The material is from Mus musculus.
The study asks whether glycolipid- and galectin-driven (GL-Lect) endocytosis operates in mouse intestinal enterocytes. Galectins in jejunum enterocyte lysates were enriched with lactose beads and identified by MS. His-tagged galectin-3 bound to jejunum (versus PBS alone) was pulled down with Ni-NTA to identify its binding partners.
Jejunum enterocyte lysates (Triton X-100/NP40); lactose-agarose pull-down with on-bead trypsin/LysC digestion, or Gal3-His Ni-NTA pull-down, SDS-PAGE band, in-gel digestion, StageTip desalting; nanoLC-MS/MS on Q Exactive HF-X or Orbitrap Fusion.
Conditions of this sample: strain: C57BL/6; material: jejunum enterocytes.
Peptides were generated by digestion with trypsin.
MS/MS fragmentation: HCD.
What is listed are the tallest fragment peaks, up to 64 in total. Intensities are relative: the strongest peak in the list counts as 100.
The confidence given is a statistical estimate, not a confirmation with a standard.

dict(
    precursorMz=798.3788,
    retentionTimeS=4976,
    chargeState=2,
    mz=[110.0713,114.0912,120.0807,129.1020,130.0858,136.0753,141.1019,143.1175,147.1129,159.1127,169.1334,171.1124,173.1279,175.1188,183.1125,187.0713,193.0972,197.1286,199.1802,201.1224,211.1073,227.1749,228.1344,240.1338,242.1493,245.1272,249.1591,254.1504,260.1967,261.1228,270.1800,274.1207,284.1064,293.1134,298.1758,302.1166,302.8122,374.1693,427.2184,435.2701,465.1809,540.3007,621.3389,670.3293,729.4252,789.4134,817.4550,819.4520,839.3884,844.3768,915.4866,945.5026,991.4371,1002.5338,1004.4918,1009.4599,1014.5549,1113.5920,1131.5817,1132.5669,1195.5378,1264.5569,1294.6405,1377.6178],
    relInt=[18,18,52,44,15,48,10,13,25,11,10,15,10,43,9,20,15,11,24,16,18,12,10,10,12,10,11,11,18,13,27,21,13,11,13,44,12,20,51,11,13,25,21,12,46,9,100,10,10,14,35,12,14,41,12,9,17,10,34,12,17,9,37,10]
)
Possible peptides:
  (+42.01)-VC(+57.02)YEGQPVGEFIR (0.85)
Chemical formula: C71H106N18O22S
Error: -1.2 ppm
Matched intensity: 40%
Cleavages seen: 8 of 12
Source protein: Glycerol-3-phosphate dehydrogenase [NAD(+)], cytoplasmic (Gpd1, P13707)
Species: Mus musculus
Order taken from the database: V1-C2, P7-V8, G9-E10, F11-I12
Peak annotations: {"y7": 817.4550, "immonium F": 120.0807, "immonium Y": 136.0753, "b2": 302.1166, "y1": 175.1188, "y9": 1002.5338, "y11": 1294.6405, "y10": 1131.5817, "y5": 621.3389, "a2": 274.1207, "a1": 114.0912, "b3": 465.1809, "b2-18": 284.1064, "y8": 945.5026, "y3": 435.2701, "internal PVG": 254.1504}